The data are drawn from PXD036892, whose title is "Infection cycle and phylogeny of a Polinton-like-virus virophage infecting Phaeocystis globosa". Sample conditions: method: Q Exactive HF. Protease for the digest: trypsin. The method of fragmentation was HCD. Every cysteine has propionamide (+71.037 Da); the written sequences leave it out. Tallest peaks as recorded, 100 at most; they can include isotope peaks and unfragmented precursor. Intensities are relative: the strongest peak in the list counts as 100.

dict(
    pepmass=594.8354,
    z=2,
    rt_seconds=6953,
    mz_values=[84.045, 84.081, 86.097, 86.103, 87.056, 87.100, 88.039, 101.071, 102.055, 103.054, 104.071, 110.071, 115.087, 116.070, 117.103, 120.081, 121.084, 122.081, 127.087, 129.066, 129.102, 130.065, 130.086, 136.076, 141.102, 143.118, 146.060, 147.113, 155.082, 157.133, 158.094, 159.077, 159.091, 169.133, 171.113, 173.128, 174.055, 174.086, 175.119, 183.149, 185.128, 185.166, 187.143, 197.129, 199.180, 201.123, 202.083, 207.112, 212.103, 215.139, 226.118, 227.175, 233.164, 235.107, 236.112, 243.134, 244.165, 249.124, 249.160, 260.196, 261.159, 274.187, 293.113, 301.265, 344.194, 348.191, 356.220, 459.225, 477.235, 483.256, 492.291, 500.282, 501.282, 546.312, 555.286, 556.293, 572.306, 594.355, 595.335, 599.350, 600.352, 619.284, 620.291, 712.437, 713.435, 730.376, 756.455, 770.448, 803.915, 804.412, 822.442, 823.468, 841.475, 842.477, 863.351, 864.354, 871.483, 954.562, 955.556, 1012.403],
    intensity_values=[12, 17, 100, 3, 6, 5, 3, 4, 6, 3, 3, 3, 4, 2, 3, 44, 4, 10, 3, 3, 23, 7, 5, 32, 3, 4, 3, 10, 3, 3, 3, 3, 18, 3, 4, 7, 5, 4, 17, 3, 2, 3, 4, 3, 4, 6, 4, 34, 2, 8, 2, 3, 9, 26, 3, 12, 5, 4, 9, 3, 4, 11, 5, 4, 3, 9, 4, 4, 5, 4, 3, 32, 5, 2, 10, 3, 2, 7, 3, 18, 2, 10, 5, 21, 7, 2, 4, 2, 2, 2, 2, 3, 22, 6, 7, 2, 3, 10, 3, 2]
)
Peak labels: 175.119 y1 +R; 274.187 y2 +V; 500.282 y4 +PE; 599.350 y5 +V; 712.437 y6 +L; 841.475 y7 +E; 954.562 y8 +L; 235.107 b2 +SF; 348.191 b3 +L; 477.235 b4 +E; 158.094 y1-NH3; 483.256 y4-NH3; 823.468 y7-H2O; 459.225 b4-H2O; 572.306 b5-H2O; 207.112 a2; 169.133 VP-CO internal; 197.129 VP internal; 215.139 LE-CO internal; 233.164 FL-CO internal; 243.134 LE internal; 261.159 FL internal; 356.220 LEL internal; 84.045 imm E-H2O; 86.097 imm L/I; 102.055 imm E; 120.081 imm F; 87.100 imm L/I 13C; 121.084 imm F 13C; 236.112 b2 13C; 501.282 y4 13C; 600.352 y5 13C; 713.435 y6 13C; 842.477 y7 13C
Peptide candidates:
#1 SFLELVPEVR (confident, 99%)
PTMs: none | Elemental formula: C55H89N13O16 | Precursor mass error: +1.0 ppm | Matched intensity: 57% | Backbone bonds with an ion: 7 of 9 | Measured neutral mass: 1187.656 Da